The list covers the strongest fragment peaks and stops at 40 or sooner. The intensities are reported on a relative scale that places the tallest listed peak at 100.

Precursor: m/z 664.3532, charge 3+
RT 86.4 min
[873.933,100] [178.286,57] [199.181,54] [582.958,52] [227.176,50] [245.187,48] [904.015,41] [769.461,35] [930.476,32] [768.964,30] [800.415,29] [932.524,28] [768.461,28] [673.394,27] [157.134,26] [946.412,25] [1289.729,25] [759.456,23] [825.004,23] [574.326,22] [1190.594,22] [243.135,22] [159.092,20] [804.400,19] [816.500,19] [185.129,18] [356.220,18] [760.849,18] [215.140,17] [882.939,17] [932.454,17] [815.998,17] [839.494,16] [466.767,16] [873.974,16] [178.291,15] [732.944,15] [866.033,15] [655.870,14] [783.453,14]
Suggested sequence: LLEAFVQSGNKPEWM(ox)IL
Confidence: 0.98
Also possible: n/a
Molecular formula: C92H143N21O26S
Error: +7.2 ppm
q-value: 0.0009
Observed mass: 1990.038 Da
Peptide ends: one end was not made by the enzyme
Identified fragments:
[873.933,100](b15++) [178.286,57](?) [199.181,54](a2+) [582.958,52](?) [227.176,50](b2+) [245.187,48](y2+) [904.015,41](?) [769.461,35](?) [930.476,32](b16++) [768.964,30](?) [800.415,29](b14++) [932.524,28](?) [768.461,28](?) [673.394,27](b6+) [157.134,26](?) [946.412,25](?) [1289.729,25](?) [759.456,23](?) [825.004,23](?) [574.326,22](b5+) [1190.594,22](y10+) [243.135,22](int LE) [159.092,20](imm. W) [804.400,19](y6+) [816.500,19](?) [185.129,18](?) [356.220,18](b3+) [760.849,18](?) [215.140,17](int LE-CO) [882.939,17](y15++) [932.454,17](?) [815.998,17](?) [839.494,16](?) [466.767,16](?) [873.974,16](?) [178.291,15](?) [732.944,15](?) [866.033,15](?) [655.870,14](?) [783.453,14](?)

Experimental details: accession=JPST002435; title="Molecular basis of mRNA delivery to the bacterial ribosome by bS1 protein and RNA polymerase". The sample originates from Escherichia coli. Proteins were cut into peptides with trypsin. Run on Orbitrap Fusion Lumos, fragmented with HCD.